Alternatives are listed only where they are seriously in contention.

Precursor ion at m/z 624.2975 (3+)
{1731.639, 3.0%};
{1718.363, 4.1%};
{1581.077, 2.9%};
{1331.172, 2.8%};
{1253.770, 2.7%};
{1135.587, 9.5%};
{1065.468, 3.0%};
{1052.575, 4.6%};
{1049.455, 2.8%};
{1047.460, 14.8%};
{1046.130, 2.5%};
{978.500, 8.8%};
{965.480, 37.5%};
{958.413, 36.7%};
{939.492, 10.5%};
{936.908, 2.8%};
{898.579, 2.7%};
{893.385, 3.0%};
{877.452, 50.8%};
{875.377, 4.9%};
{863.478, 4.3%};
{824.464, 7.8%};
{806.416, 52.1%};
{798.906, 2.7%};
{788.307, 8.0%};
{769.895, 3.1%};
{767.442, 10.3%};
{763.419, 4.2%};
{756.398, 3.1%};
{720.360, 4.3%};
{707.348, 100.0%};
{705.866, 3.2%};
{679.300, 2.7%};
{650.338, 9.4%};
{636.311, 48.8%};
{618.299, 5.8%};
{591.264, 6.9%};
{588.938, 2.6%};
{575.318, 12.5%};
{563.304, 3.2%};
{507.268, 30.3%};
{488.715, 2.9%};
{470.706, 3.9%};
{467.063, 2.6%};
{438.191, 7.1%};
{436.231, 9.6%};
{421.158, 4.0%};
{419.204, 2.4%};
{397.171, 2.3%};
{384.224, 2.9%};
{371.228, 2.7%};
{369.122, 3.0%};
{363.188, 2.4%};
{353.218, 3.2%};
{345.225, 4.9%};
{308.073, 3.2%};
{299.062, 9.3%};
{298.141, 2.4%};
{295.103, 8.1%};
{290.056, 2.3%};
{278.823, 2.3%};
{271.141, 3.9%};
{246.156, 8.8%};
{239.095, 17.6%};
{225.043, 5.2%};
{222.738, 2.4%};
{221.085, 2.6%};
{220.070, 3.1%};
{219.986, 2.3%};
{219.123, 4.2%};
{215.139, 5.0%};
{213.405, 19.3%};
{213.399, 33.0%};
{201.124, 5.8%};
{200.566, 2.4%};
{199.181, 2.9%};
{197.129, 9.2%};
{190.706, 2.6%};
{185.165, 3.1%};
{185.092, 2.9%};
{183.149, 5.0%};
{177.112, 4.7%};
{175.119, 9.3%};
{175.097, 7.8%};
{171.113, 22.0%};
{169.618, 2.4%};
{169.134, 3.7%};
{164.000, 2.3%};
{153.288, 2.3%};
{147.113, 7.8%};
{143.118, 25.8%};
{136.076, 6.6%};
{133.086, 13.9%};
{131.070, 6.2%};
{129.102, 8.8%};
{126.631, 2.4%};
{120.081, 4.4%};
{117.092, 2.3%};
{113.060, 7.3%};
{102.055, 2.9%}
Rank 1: AVC[+57.0215]M[+15.9949]LSNTTAVAEAW[+3.9949]AR
Estimated confidence: fairly high, 90%
Calculated monoisotopic mass: 1869.8713 Da | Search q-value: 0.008 | Protein match: Tubulin alpha-1C chain (TUBA1C, Q9BQE3) | Taxon: Homo sapiens | Precursor neutral mass: 1869.871 Da | Residues the ladder does not order: A1-V2, C3-L5, S6-T8
Peak labels:
102.055 imm(E)
143.118 a2+
171.113 b2+
175.119 y1+
201.124 internal LS
246.156 y2+
308.073 internal C[+57.0215]M[+15.9949]
419.204 y3-NH3+
421.158 internal C[+57.0215]M[+15.9949]L
436.231 y3+
507.268 y4+
591.264 b5+
618.299 p-H2O+++
636.311 y5+
707.348 y6+
806.416 y7+
875.377 b8-H2O+
877.452 y8+
893.385 b8+
978.500 y9+
1047.460 b10-H2O+
1065.468 b10+

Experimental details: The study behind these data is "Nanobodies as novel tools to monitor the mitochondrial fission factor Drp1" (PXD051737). organism=Homo sapiens. Sample details: strain: HEK293; material: cell lysate pull-down (bound fraction); extract: nanotrap immunoprecipitation. Protein cleavage by trypsin. MS/MS acquired on Q Exactive HF. Multiply charged fragments may be listed at their singly charged m/z, since the data were charge-deconvoluted.